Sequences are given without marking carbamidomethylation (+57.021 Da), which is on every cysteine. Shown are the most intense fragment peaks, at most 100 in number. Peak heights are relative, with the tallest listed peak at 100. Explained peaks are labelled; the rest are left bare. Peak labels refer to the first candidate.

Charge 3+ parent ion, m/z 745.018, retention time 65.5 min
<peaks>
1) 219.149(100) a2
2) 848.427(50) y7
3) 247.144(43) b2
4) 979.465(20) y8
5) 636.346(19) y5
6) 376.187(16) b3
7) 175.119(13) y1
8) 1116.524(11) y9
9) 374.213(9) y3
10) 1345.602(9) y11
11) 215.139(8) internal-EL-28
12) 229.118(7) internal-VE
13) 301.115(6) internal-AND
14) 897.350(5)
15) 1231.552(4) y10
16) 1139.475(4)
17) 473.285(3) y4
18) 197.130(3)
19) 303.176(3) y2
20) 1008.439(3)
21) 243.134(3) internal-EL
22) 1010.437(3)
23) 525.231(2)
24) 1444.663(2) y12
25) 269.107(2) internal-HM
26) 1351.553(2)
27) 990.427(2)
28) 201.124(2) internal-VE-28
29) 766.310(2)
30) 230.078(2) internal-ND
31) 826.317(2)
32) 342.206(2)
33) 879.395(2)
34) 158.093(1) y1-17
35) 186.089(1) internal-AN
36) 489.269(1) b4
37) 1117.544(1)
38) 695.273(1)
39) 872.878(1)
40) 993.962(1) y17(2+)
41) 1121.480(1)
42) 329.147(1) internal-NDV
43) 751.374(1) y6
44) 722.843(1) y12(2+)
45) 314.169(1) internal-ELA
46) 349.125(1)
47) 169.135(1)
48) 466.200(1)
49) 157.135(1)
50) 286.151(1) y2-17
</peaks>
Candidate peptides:
  FVELANDVNDHMPDYVAQR (99%)
Mods: none | Formula: C97H145N27O32S | Calculated monoisotopic mass: 2232.0270 Da | Intensity explained: 89% | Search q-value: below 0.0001 | Residues the ladder does not order: F1-V2, A5-D7

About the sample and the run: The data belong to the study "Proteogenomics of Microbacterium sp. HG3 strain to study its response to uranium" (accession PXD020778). Origin (species): Microbacterium sp. Sample conditions: strain: HG3. Proteolysis: trypsin. Acquired on Q Exactive HF.